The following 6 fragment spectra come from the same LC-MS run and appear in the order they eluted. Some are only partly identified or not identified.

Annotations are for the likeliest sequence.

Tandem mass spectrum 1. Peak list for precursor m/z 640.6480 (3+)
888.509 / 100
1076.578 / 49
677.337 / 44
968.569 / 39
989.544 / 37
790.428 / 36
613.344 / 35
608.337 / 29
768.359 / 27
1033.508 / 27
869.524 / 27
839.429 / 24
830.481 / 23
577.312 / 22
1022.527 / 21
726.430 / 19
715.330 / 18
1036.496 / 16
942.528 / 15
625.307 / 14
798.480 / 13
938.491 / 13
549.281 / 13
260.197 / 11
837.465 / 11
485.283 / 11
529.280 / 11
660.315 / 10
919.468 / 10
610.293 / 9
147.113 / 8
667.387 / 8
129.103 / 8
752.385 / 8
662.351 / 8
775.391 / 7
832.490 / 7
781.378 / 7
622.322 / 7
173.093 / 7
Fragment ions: nothing assigned
Best candidate: no peptide assigned
Measured neutral mass: 1918.922 Da

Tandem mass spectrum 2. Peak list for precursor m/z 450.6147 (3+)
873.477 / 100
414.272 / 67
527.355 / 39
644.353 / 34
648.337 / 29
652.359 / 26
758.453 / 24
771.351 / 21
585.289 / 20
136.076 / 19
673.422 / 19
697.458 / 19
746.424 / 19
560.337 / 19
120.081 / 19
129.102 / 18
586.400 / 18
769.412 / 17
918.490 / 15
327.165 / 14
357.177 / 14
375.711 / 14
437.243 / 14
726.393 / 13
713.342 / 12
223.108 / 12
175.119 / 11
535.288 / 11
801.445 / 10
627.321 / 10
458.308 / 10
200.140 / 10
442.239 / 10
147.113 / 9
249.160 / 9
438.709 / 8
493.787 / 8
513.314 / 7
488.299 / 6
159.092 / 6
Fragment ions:
147.113	y(1)
414.272	y(4)
527.355	y(5)
697.458	y(7)
200.140	b(2)
129.102	y(1)-H2O
Best candidate: AKMPKPAVLPVAK 80%
Measured neutral mass: 1348.822 Da
Another precursor seems to contribute: ISYIDGDKGILR [z=3] - y(1) 175.119, y(4) 458.308, y(5) 586.400, y(7) 758.453, y(8) 873.477

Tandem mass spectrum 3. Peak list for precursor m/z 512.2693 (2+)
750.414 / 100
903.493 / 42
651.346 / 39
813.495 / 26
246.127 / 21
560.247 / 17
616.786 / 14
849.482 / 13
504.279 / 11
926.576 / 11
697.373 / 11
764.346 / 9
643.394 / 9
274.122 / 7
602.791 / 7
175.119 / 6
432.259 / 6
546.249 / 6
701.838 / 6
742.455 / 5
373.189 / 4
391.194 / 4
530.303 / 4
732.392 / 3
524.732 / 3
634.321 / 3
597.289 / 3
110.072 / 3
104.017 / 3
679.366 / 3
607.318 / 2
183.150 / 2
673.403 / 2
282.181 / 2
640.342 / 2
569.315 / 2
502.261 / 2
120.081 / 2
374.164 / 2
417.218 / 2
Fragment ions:
175.119	y(1)
651.346	y(5)
750.414	y(6)
274.122	b(2)
373.189	b(3)
634.321	y(5)-NH3
246.127	a(2)
120.081	immonium F
Best candidate: C(+57.02)LVSFELR 60%
Measured neutral mass: 1022.524 Da

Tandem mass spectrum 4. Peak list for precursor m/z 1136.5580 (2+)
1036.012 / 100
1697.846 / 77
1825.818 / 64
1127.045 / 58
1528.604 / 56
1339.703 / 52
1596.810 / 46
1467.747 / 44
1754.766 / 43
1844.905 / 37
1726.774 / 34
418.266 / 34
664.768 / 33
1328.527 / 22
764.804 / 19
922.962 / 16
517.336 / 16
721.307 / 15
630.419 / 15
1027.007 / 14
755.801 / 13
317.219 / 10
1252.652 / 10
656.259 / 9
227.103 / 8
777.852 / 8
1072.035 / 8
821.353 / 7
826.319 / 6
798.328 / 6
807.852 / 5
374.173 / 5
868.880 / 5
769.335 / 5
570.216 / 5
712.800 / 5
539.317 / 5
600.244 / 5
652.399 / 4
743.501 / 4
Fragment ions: nothing assigned
Best candidate: not identified
Measured neutral mass: 2271.101 Da

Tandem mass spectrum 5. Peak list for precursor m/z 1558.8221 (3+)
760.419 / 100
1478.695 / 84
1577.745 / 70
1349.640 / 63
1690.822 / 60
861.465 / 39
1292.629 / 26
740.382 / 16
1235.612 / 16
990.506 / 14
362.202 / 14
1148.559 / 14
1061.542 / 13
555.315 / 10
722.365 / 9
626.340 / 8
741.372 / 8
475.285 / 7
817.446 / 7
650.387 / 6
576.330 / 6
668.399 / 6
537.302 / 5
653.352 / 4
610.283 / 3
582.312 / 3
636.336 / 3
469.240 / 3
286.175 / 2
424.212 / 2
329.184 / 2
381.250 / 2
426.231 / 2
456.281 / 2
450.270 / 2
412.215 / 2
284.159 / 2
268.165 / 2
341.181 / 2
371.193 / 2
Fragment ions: nothing assigned
Best candidate: no confident match
Measured neutral mass: 4673.444 Da

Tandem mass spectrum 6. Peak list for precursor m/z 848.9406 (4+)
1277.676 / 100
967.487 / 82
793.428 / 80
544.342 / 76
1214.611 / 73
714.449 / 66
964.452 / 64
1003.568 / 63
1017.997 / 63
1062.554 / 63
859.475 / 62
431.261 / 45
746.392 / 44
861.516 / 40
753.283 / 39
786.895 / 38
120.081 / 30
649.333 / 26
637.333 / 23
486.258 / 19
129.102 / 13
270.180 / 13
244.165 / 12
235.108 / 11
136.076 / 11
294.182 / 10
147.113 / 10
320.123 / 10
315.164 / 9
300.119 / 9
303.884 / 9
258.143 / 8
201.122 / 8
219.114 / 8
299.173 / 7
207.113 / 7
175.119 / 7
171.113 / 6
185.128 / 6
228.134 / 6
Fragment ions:
147.113	y(1)
431.261	y(4)
544.342	y(5)
714.449	y(7)
861.516	y(8)
1277.676	y(12)
270.180	b(3)
793.428	b(7)
1003.568	b(9)
129.102	a(2)
171.113	internal GI
185.128	internal IA
258.143	internal KE
320.123	internal DFG
120.081	immonium F
136.076	immonium Y
Best candidate: GVLILHC(+57.02)PITFTDDYKEIAETDFGILANVK 90%
Error: -1.2 ppm
Measured neutral mass: 3391.733 Da

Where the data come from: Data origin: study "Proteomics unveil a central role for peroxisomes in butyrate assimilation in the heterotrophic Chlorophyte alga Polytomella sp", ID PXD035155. The origin of the sample is Polytomella sp. SAG 198.80. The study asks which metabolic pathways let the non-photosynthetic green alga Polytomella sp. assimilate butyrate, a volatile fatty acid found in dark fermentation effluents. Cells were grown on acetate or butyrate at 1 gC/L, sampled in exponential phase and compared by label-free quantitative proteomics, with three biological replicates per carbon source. Enzyme used for proteolysis: trypsin. The instrument was Q Exactive HF.